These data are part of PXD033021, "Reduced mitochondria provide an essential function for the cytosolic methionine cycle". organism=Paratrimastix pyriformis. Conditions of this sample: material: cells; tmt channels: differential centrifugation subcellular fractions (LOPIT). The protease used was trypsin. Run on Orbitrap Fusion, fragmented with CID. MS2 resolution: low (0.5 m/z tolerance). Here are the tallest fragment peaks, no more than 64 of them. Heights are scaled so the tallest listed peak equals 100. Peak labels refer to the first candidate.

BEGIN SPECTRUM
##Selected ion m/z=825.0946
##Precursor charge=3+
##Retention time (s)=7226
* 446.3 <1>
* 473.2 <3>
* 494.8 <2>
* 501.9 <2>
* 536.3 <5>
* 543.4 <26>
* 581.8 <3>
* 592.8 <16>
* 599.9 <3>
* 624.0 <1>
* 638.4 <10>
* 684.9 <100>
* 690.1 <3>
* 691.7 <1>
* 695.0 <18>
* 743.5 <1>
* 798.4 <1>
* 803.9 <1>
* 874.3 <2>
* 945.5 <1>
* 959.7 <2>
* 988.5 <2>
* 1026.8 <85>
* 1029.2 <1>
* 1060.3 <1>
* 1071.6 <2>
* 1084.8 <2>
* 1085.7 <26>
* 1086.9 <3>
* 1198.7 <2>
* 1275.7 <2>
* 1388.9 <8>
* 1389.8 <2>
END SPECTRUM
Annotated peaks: y7 2+ (543.4) | y7 (1085.7) | b11 2+ (695.0) | b10 2+ (638.4) | b11 (1388.9) | y2 (536.3) | b9 2+ (581.8) | y8 2+ (599.9) | b7 2+ (473.2) | b11 isotope (1389.8) | y6 2+ (494.8) | b10 (1275.7)
Potential peptides: {"[+229.1629]-STEDVLAGC[+57.0215]ILPPPEEC[+57.0215]K[+229.1629]": "highly likely"}
Mods: a TMT 6/10/11-plex tag on the N-terminus, carbamidomethylation on C9, carbamidomethylation on C17 and a TMT 6/10/11-plex tag on K18
Formula: C101[13C]8H179N23[15N]2O35S2
Precursor error: -1.1 ppm
Organism: Paratrimastix pyriformis
Neutral mass: 2472.262 Da